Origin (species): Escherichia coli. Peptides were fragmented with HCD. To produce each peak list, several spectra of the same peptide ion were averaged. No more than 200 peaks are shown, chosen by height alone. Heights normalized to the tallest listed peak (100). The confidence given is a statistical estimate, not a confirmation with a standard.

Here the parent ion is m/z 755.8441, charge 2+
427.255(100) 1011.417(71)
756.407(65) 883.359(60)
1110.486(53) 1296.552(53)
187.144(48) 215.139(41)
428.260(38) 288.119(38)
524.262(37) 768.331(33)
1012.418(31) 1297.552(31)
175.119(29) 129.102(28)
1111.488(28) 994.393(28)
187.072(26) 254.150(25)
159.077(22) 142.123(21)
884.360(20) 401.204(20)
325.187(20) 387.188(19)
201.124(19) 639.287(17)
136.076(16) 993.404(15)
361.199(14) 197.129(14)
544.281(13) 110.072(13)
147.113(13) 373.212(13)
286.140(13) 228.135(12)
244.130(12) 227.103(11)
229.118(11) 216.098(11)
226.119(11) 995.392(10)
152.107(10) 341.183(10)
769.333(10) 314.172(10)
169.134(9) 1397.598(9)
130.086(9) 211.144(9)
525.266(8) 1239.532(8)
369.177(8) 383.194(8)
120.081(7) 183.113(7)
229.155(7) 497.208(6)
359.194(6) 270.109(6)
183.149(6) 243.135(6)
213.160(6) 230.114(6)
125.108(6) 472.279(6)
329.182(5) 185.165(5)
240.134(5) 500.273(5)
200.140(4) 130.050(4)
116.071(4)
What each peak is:
mz,ion
175.119,y1+
361.199,y2+
524.262,y3+
639.287,y4+
768.331,y5+
883.359,y6+
1011.417,y7+
1110.486,y8+
1239.532,y9+
1296.552,y10+
1397.598,y11+
215.139,b2+
401.204,b4+
500.273,b5+
993.404,y7-H2O+
994.393,y7-NH3+
497.208,y7-H2O++
197.129,b2-H2O+
254.150,b3-H2O+
383.194,b4-H2O+
187.144,a2+
373.212,a4+
472.279,a5+
159.077,internal-TG
187.072,internal-GE
200.140,internal-VQ-CO
201.124,internal-EV-CO
228.135,internal-VQ
229.118,internal-EV
270.109,internal-TGE-H2O
286.140,internal-GEV
288.119,internal-TGE
387.188,internal-TGEV
136.076,immonium Y
525.266,y3+ M+1
769.333,y5+ M+1
884.360,y6+ M+1
995.392,y7-NH3+ M+1
1012.418,y7+ M+1
1111.488,y8+ M+1
1297.552,y10+ M+1
Best hit: LTGEVQDEDYWR (confident)
Elemental formula: C66H95N17O24
Calculated mass: 1509.6736 Da
Residues whose order the peaks leave open: none